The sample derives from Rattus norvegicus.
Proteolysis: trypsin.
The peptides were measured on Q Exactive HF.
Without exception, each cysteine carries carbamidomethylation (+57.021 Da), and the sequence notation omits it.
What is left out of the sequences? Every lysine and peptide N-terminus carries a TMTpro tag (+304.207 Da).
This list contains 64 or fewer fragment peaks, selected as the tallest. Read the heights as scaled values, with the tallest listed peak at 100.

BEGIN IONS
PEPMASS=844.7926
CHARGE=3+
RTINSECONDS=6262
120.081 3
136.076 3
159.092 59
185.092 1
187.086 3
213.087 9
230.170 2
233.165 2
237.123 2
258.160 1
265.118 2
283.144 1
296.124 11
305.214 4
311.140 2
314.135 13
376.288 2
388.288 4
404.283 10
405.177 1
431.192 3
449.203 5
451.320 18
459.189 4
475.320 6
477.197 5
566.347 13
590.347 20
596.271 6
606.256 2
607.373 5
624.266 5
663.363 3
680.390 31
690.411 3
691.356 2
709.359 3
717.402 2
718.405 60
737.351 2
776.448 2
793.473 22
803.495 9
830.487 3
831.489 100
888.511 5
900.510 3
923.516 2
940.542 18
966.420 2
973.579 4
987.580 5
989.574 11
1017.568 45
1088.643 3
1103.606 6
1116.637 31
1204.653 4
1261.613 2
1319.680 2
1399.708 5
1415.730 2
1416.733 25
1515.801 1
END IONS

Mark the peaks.
451.320 y1+
566.347 y2+
680.390 y3+
793.473 y4+
940.542 y5+
1103.606 y6+
1204.653 y7+
1319.680 y8+
1416.733 y9+
1515.801 y10+
404.283 b1+
475.320 b2+
590.347 b3+
718.405 b4+
831.489 b5+
1017.568 b6+
1116.637 b7+
663.363 y3-NH3+
776.448 y4-NH3+
923.516 y5-NH3+
1399.708 y9-NH3+
376.288 a1+
690.411 a4+
803.495 a5+
989.574 a6+
1088.643 a7+
185.092 internal-PD-CO
213.087 internal-PD
237.123 internal-TY-CO
265.118 internal-TY
283.144 internal-YF-CO
296.124 internal-PDT-H2O
311.140 internal-YF
314.135 internal-PDT
477.197 internal-PDTY
624.266 internal-PDTYF
737.351 internal-PDTYFL
120.081 immonium F
136.076 immonium Y
159.092 immonium W
305.214 intact tag

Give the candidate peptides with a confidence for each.
VADQLWVPDTYFLNDK, very high

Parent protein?
Gamma-aminobutyric acid receptor subunit beta-1 (Gabrb1, P15431), residues 112 to 127 (other genes whose proteins hold it: 2).

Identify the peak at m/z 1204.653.
The peak at m/z 1204.653 comes from y7+, that is, the last 7 residues (TYFLNDK), charge 1+.